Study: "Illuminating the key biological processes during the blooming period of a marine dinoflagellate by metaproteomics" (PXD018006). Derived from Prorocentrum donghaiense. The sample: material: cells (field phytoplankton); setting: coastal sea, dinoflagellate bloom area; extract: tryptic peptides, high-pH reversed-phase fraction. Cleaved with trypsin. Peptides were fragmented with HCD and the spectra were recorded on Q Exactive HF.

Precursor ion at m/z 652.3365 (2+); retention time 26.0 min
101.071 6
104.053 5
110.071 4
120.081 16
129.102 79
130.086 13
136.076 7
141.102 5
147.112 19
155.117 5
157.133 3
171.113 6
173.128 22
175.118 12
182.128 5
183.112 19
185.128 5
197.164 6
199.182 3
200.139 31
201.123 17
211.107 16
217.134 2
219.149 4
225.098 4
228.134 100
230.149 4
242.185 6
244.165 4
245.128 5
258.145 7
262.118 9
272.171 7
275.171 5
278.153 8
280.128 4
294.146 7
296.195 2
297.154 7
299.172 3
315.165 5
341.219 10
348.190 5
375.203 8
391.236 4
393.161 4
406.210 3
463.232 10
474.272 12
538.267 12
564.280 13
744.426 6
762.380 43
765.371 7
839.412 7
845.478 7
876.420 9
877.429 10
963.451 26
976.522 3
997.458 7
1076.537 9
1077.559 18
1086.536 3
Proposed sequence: not identified
Observed mass: 1302.658 Da